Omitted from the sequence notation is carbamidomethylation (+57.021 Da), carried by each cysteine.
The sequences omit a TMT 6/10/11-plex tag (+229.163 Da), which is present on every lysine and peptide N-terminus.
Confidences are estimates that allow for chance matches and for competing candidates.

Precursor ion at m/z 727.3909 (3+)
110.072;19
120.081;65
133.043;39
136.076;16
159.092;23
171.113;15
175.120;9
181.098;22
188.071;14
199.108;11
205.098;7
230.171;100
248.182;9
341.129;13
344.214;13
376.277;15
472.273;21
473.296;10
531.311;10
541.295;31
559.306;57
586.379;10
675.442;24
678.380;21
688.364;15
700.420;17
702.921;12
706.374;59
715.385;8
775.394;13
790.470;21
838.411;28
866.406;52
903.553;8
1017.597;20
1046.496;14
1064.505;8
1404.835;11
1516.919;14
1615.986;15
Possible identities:
- NQSFCPTVNLDKLW (confidence 0.99)
Intensity explained: 81%; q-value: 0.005; Observed mass: 2179.151 Da; Residues the ladder does not order: P6-T7, K12-L13
Annotated peaks: 205.10 is y(1), 675.44 is y(3), 790.47 is y(4), 903.55 is y(5), 1017.60 is y(6), 344.21 is b(1), 472.27 is b(2), 559.31 is b(3), 706.37 is b(4), 866.41 is b(5), 1064.51 is b(7), 541.30 is b(3)-H2O, 688.36 is b(4)-H2O, 1046.50 is b(7)-H2O, 531.31 is a(3), 678.38 is a(4), 838.41 is a(5), 171.11 is internal PT-CO, 181.10 is internal PT-H2O, 199.11 is internal PT, 473.30 is internal DK, 586.38 is internal LDK, 700.42 is internal NLDK, 120.08 is immonium F, 133.04 is immonium C(cam), 159.09 is immonium W, 230.17 is tag ion

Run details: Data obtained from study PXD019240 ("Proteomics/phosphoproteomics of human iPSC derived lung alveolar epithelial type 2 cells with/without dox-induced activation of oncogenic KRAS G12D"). Sample: Homo sapiens. Sample conditions: strain: iPSC line with NKX2-1 GFP and SFTPC tdTomato reporters; material: iPSC-derived alveolar epithelial type 2 cells; genotype: doxycycline-inducible KRAS G12D in AAVS1; extract: whole proteome; tmt mix: doxycycline vs vehicle. Protease used: trypsin. What were the spectra measured on? Q Exactive HF-X. Note that fragments of known charge are reported as if singly charged.